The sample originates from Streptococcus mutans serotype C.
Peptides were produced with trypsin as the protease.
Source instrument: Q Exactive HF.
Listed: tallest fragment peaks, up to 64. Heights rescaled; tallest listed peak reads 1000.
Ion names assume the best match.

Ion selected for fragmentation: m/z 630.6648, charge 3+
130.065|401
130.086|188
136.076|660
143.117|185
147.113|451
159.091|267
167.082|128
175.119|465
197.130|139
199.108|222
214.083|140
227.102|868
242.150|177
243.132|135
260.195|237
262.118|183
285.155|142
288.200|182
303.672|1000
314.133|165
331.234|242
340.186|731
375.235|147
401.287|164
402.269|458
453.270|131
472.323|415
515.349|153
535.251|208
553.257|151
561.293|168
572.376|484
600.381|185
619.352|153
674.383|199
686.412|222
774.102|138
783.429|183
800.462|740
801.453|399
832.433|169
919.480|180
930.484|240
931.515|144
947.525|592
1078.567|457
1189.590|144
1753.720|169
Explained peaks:
| m/z | ion |
|---|---|
| 147.113 | y1 |
| 260.195 | y2 |
| 331.234 | y3 |
| 402.269 | y4 |
| 515.349 | y5 |
| 572.376 | y6 |
| 686.412 | y7 |
| 800.462 | y8 |
| 947.525 | y9 |
| 1078.567 | y10 |
| 130.086 | y1-NH3 |
| 783.429 | y8-NH3 |
| 1189.590 | y11-NH3 |
| 214.083 | b3-H2O |
| 553.257 | b6-H2O |
| 242.150 | int. GLA |
| 285.155 | int. NGL |
| 314.133 | int. SPE |
| 340.186 | int. PEL |
| 453.270 | int. PELI |
What it could be:
1. GSSPELIQMFNNGLAALK	high
Modified residues: none | Backbone bonds with an ion: 10 of 17 | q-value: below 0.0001 | From protein: ABC transporter substrate-binding protein/permease (IGS65_004085, A0AAX1K5A2) | Taxon: Streptococcus mutans | Stretches of unproven order: G1-Q8